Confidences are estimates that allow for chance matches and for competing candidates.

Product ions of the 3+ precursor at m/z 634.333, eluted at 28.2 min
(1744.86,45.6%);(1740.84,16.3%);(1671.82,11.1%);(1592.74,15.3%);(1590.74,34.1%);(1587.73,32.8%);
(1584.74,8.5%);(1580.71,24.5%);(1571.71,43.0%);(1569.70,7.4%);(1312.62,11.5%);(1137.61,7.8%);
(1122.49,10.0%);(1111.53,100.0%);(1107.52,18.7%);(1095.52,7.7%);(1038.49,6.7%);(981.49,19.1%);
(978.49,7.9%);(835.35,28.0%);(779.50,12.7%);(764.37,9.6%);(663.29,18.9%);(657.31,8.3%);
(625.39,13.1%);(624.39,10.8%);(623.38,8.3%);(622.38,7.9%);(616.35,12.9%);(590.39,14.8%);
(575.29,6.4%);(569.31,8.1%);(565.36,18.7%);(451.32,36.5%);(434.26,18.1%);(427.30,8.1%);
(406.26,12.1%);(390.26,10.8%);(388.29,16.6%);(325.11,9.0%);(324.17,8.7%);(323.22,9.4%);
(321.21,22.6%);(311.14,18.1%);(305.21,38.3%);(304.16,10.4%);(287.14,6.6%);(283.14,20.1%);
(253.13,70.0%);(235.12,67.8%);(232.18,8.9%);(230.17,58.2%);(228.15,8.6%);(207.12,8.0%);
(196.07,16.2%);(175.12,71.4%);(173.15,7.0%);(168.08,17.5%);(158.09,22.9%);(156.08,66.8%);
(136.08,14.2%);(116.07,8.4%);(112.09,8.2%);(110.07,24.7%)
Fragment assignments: 175.12 y1 | 779.50 y4 | 390.26 y4^2+ | 1137.61 y7 | 569.31 y7^2+ | 434.26 b1 | 764.37 b5 | 1122.49 b8 | 158.09 y1-NH3 | 406.26 a1 | 112.09 imm(R-NH3) | 305.21 tag ion
Rank 1: (+304.21)-EGGTDNEDATK(+304.21)R 0.90
Bonds covered: 4 of 11
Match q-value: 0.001
Protein match: Cingulin-like protein 1 (Cgnl1, Q6AW69)
Residues: 561-572
Measured neutral mass: 1899.977 Da
Order not shown by the fragments: G2-D5, N6-D8, A9-K11

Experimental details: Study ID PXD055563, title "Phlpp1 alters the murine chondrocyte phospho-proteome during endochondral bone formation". The biological source of the sample is Mus musculus. Experimental condition: material: chondrocytes; extract: total protein (unenriched); fraction: 12. The digestion used trypsin. The peptides were measured on Orbitrap Fusion Lumos.